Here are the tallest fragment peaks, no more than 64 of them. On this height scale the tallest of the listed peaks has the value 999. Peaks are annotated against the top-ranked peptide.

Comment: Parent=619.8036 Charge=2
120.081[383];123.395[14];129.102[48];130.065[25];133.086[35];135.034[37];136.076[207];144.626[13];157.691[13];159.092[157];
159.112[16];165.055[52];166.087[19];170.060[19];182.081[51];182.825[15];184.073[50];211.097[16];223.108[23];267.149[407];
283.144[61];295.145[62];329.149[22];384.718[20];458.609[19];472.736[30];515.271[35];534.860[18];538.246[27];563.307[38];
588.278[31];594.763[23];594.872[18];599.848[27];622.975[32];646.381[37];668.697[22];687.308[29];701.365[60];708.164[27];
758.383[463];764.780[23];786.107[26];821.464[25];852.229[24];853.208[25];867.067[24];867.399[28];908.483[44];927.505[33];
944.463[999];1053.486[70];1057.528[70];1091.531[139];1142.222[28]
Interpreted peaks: 182.081 = y1 +Y; 588.278 = y4 +RSY; 701.365 = y5 +L; 758.383 = y6 +G; 944.463 = y7 +W; 472.736 = y7^2; 1091.531 = y8 +F; 295.145 = b2 +FF; 538.246 = b4 +WG; 1057.528 = b8; 267.149 = a2; 120.081 = immonium F; 136.076 = immonium Y; 159.092 = immonium W
Call: FFWGLRSYY
Estimated probability: 0.99
Modifications: none | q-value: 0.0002 | Source protein: Melanoma-associated antigen D2 (MAGED2, Q9UNF1) | Position in protein: 441-449 | Organism: Homo sapiens | Neutral mass: 1237.593 Da

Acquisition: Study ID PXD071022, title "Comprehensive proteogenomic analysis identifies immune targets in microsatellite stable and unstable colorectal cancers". The material is from Homo sapiens. Sample details: material: primary tumor tissue (colon); clinical group: gastrointestinal stromal tumor; extract: HLA class I peptides (W6/32 immunoprecipitation). The experiment did not involve protease digestion of the sample. The spectra were recorded on Orbitrap Ascend.